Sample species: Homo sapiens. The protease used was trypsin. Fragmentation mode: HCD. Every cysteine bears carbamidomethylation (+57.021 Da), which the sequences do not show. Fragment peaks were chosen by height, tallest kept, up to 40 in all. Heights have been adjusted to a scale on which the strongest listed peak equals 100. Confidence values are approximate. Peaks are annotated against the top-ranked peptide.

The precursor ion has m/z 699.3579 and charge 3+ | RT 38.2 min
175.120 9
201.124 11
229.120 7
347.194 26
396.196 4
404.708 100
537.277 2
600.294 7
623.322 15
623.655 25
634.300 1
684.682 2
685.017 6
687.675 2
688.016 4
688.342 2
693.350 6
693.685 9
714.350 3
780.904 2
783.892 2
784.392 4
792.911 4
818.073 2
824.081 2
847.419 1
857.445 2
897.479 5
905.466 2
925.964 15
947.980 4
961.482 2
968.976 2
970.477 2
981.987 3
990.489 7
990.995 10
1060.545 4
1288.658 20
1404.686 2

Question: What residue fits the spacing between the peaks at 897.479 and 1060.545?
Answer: The step is 163.066; tyrosine (Y) has residue mass 163.063 and matches it.

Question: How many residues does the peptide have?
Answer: Residue count: 17.

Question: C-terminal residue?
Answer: That is arginine (R).

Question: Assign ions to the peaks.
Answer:
  175.120 y1 +R
  537.277 y4 +NTF
  347.194 y5 2+ +R
  404.708 y6 2+ +D
  600.294 y9 2+ +YLD
  714.350 y11 2+ +VE
  623.322 y15 3+
  229.120 b2 +VE
  897.479 b8
  1060.545 b9 +Y
  1288.658 b11 +LD
  961.482 b16 2+
  396.196 y6-NH3 2+
  783.892 y12-NH3 2+
  925.964 y15-NH3 2+
  990.489 y16-NH3 2+
  201.124 a2
  693.350 prec-H2O 3+
  693.685 prec-NH3 3+
  623.655 y15 3+ 13C
  990.995 y16-NH3 2+ 13C

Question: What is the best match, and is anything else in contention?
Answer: VEGNLRVEYLDDRNTFR
How sure: 99%